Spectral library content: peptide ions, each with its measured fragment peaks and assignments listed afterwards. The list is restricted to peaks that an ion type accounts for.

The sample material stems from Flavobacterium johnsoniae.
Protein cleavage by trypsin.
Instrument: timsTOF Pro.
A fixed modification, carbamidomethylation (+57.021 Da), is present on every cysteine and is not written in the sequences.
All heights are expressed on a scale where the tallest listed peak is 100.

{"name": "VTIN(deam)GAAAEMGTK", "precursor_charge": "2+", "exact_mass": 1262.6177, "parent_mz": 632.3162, "msms": [[286.140, 6, "internal IN(deam)G"], [429.235, 6, "b4+"], [466.710, 8, "y10-H2O++"], [565.267, 7, "y5+"], [623.312, 5, "parent-H2O++"], [636.295, 9, "y6+"], [707.334, 9, "y7+"], [778.374, 19, "y8+"], [835.399, 13, "y9+"], [950.431, 78, "y10+"], [1063.510, 100, "y11+"]]}
Confidence: 99%